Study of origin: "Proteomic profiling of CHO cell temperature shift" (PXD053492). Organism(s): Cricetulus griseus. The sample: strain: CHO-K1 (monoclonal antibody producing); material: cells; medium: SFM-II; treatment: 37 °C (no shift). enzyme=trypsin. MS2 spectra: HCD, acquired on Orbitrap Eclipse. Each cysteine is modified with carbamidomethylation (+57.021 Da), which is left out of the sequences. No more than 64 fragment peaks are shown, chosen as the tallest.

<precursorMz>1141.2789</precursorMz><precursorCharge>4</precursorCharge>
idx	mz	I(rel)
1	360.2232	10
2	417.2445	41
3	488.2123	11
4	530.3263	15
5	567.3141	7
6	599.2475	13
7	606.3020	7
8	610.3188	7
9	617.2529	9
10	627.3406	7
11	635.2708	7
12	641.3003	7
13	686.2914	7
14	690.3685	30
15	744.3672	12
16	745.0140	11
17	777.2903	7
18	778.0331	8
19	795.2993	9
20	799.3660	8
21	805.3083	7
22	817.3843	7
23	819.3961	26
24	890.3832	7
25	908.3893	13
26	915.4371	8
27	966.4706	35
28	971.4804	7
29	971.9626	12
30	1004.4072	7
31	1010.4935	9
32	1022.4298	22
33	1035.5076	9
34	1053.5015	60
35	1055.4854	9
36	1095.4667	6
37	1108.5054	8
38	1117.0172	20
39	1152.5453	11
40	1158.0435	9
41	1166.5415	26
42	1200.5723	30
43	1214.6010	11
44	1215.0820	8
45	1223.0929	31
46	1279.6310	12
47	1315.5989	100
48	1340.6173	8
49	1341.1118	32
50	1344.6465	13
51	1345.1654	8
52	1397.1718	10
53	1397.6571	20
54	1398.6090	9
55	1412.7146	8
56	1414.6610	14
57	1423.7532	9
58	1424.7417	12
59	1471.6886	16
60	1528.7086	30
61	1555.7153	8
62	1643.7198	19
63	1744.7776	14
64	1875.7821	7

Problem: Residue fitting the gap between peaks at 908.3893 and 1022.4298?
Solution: It works out to 114.0405, which fits asparagine (N) (residue mass 114.0429).

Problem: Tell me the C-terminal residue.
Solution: The residue is lysine (K).

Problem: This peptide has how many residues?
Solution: 40 residues.

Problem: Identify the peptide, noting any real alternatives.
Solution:
1. EFGATECINPQEFNKPIQEVLIEMTDGGVDFSFECIGNVK, 99%

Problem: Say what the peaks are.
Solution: 360.2232 y3 | 417.2445 y4 | 488.2123 b5-H2O | 530.3263 y5 | 567.3141 PIQEV internal | 617.2529 b6-H2O | 635.2708 b6 | 690.3685 y6 | 744.3672 PQEFNK internal | 777.2903 b7-H2O | 795.2993 b7 | 819.3961 y7 | 890.3832 b8-H2O | 908.3893 b8 | 966.4706 y8 | 1004.4072 b9-H2O | 1022.4298 b9 | 1035.5076 y9-H2O | 1053.5015 y9 | 1108.5054 b19-NH3²⁺ | 1117.0172 b19²⁺ | 1158.0435 b20-NH3²⁺ | 1166.5415 b20²⁺ | 1200.5723 y10 | 1223.0929 b21²⁺ | 1279.6310 b22²⁺ | 1315.5989 y11 | 1397.6571 y12-NH3 | 1414.6610 y12 | 1471.6886 y13 | 1528.7086 y14 | 1643.7198 y15 | 1744.7776 y16

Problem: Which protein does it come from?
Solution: S-(hydroxymethyl)glutathione dehydrogenase (Adh5, A0A061ILB4), residues 234 to 273; it is shared, with other genes numbering 1.

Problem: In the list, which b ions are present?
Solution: b6, b7, b8, b9, b19, b20, b21 and b22.

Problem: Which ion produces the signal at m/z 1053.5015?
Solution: The peak at m/z 1053.5015 belongs to y9, i.e. the last 9 residues (SFECIGNVK), charge 1+.